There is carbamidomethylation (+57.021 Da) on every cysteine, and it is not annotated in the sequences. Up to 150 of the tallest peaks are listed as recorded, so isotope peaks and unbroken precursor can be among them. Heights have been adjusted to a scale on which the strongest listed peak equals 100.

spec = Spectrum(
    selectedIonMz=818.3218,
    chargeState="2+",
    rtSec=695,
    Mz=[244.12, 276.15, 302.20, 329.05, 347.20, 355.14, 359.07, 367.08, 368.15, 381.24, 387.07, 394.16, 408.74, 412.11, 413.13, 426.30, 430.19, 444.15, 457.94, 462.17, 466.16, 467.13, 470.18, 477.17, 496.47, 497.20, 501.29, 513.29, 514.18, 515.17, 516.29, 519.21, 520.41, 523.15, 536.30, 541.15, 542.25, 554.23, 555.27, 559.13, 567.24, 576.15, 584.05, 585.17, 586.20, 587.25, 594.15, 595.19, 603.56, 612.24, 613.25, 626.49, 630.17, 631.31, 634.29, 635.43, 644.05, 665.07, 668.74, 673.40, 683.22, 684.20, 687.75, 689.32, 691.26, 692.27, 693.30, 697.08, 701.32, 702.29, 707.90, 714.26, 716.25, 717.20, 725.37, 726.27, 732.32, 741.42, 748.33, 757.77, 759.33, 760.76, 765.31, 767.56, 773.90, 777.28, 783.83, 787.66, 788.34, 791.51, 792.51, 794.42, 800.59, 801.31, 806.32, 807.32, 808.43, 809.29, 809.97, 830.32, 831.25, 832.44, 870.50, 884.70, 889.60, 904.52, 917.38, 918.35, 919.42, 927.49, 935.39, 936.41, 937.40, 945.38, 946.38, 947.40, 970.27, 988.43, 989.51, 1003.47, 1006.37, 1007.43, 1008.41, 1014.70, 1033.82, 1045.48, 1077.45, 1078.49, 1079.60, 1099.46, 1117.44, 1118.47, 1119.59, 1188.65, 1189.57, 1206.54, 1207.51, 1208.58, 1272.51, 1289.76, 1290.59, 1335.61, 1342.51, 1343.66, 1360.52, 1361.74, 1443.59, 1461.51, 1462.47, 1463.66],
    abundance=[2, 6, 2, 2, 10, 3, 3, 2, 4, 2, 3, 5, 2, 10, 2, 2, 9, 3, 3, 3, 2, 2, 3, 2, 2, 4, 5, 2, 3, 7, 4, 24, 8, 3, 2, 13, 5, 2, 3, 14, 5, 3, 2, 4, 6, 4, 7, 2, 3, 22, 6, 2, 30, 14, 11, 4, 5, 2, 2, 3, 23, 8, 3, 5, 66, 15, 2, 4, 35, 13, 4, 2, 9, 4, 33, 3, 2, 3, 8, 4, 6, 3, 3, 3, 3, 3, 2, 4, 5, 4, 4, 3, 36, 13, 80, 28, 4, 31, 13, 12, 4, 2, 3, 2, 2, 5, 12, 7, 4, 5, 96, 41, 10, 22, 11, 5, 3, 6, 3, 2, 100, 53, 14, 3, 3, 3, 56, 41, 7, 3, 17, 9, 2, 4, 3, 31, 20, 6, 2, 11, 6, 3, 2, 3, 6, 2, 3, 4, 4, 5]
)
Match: ADGGEEAAEDGDGDATR (confident, 99%)
Formula: C61H94N20O33 | Precursor error: -0.1 ppm | Share of listed intensity explained: 73% | Bonds covered: 15 of 16 | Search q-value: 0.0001 | Protein match: H/ACA ribonucleoprotein complex subunit DKC1 (Dkc1, P40615) | Protein positions: 478-494 | Species: Rattus norvegicus | Order taken from the database: A1-D2
Peak annotations: 1006.37 (y10) | 935.39 (y9) | 806.32 (y8) | 691.26 (y7) | 1077.45 (y11) | 1007.43 (y10+i) | 936.41 (y9+i) | 1078.49 (y11+i) | 701.32 (b8) | 725.37 (y15²⁺) | 809.29 (prec-H2O²⁺) | 1206.54 (y12) | 630.17 (b7) | 807.32 (y8+i) | 519.21 (y5) | 683.22 (b8-H2O) | 612.24 (b7-H2O) | 945.38 (b10) | 1207.51 (y12+i) | 1117.44 (b12) | 692.27 (y7+i) | 631.31 (b7+i) | 559.13 (b6) | 702.29 (b8+i) | 541.15 (b6-H2O) | 917.38 (y9-H2O or a10) | 830.32 (b9) | 634.29 (y6) | 946.38 (b10+i) | 412.11 (b5-H2O) | 347.20 (y3) | 716.25 (y15-H2O²⁺) | 1118.47 (b12+i) | 430.19 (b5) | 684.20 (b8-H2O+i) | 613.25 (b7-H2O+i) | 1360.52 (b15) | 988.43 (y10-H2O) | 276.15 (y2) | 501.29 (y5-H2O) | 542.25 (b6-H2O+i) | 788.34 (y8-H2O) | 831.25 (b9+i) | 1461.51 (b16) | 635.43 (y6+i) | 1099.46 (b12-H2O) | 1335.61 (y13) | 462.17 (y4) | 1443.59 (b16-H2O) | 989.51 (y10-H2O+i) | 244.12 (b3) | 413.13 (b5-H2O+i) | 1342.51 (b15-H2O)

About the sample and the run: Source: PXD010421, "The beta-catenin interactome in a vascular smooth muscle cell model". The sample material stems from Rattus norvegicus. Sample conditions: strain: A10 (ATCC CRL-1476); material: aortic vascular smooth muscle cells; medium: high glucose DMEM with 10% fetal bovine serum; treatment: anti-beta-catenin antibody pull-down; extract: immunoprecipitate eluate. enzyme=trypsin. The peptide ions were fragmented by CID; the mass spectrometer was LTQ Orbitrap Elite. Fragment m/z values are accurate only to about 0.5.